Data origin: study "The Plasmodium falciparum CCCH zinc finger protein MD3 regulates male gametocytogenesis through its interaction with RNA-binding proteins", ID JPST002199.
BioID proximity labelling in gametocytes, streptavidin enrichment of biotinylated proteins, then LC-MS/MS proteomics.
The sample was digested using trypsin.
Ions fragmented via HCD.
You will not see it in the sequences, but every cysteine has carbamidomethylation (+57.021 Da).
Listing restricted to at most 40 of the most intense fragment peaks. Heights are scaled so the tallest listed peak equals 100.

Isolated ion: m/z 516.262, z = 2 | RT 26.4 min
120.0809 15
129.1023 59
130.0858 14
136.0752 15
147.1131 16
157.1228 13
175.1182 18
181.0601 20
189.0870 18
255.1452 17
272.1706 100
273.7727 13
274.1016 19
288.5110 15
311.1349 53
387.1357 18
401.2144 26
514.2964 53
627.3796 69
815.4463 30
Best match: ESGMLIEPR
Probability: 99%
Formula: C43H74N12O15S
Theoretical neutral mass: 1030.5117 Da
Cleavages seen: 7 of 8
Measured neutral mass: 1030.509 Da
Stretches of unproven order: E1-S2
Ions assigned: y1 = 175.1182; a2 = 189.0870; y2-17 = 255.1452; y2 = 272.1706; b3 = 274.1016; b4-18 = 387.1357; y3 = 401.2144; y4 = 514.2964; y5 = 627.3796; y7 = 815.4463